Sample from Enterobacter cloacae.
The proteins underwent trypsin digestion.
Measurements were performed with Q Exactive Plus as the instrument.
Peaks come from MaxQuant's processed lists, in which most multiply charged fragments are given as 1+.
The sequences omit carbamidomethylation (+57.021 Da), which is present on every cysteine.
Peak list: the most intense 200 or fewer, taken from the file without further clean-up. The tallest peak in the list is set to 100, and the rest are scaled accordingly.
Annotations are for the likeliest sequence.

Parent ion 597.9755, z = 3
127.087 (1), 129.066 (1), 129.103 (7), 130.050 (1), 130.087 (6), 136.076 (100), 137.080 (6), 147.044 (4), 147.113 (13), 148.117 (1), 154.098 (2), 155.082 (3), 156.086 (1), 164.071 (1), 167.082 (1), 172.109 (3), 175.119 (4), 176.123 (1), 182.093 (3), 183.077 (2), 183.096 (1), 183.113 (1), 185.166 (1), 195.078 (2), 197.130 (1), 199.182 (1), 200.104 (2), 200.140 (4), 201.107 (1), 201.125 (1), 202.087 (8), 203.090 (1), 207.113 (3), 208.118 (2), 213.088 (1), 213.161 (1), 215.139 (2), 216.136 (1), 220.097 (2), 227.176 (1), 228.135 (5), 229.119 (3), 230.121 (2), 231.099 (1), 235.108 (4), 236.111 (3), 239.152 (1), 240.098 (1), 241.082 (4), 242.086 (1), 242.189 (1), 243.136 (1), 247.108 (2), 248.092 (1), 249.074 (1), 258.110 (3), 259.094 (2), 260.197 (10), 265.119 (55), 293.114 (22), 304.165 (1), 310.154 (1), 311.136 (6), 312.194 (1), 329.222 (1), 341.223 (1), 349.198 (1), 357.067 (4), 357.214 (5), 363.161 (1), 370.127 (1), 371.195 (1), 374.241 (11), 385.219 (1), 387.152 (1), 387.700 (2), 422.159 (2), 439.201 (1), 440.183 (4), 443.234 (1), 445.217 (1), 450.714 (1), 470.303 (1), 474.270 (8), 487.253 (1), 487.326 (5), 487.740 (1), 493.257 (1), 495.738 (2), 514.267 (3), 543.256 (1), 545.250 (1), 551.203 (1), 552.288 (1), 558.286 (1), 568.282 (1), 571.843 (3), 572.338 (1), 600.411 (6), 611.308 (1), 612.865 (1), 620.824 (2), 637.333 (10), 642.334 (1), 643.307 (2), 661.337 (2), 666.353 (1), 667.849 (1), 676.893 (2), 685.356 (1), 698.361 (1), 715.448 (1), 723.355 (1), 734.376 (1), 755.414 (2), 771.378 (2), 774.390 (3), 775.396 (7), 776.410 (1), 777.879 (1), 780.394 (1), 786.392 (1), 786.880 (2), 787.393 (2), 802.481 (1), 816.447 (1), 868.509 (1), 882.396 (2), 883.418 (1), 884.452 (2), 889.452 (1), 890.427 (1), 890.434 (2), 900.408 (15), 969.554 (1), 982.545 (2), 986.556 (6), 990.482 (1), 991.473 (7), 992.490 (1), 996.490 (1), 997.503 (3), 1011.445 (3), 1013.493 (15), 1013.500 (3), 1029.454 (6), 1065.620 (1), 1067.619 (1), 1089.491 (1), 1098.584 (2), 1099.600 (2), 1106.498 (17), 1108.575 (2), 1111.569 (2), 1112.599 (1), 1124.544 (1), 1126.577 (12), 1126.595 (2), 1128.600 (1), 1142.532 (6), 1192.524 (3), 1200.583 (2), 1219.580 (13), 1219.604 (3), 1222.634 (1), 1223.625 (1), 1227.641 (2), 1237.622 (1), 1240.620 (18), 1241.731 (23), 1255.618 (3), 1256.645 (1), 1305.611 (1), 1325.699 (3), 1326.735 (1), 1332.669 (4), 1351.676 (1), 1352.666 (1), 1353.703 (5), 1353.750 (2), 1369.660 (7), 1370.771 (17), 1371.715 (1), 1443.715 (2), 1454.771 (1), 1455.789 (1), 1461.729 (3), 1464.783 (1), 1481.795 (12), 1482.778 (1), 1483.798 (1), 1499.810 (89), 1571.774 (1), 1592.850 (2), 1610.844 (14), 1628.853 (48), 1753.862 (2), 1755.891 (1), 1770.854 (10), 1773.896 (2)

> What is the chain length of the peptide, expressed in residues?
It has 15 residues.

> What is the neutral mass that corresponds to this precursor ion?
1790.905 Da [(m/z − 1.00728) × 3].

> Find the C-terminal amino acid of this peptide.
K, that is, lysine.

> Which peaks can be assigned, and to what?
136.076 immonium Y, 1499.810 y13, 265.119 a2, 1628.853 y14, 1241.731 y11, 293.114 b2, 1370.771 y12, 1610.844 y14-H2O, 147.113 y1, 1481.795 y13-H2O, 374.241 y3, 260.197 y2, 129.103 y1-H2O, 137.080 immonium Y+i, 986.556 y9, 130.087 y1-NH3, 600.411 y5, 357.214 y3-NH3, 487.326 y4, 228.135 internal-IN, 241.082 internal-EE-H2O, 200.140 internal-IN-CO, 229.119 internal-EV, 514.267 internal-EEVR, 1192.524 b10, 422.159 b3, 495.738 b8²⁺, 1353.750 y12-NH3, 259.094 internal-EE, 676.893 y12-H2O²⁺, 201.125 internal-EV-CO, 341.223 internal-IIN, 387.152 internal-PSSD, 242.189 y2-H2O, 199.182 internal-II-CO, 227.176 internal-II, 551.203 b4, 385.219 internal-EVR, 148.117 y1+i, 1305.611 b11, 1482.778 y13-NH3, 715.448 y6, 1483.798 y13-NH3+i, 802.481 y7, 231.099 internal-EE-CO, 470.303 y4-NH3, 242.086 internal-EE-H2O+i

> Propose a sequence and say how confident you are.
YEEEVRPSSDIINIK - 0.99

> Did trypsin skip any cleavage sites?
No missed sites.

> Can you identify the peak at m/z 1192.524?
m/z 1192.524 = b10; the first 10 residues (YEEEVRPSSD), charge 1+.

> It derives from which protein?
DEAD/DEAH box helicase family protein (HWQ14_10605, A0A7H8UE78), residues 432 to 446.

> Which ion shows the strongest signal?
Ion: immonium Y. m/z: 136.076. Corresponds to the immonium ion of tyrosine.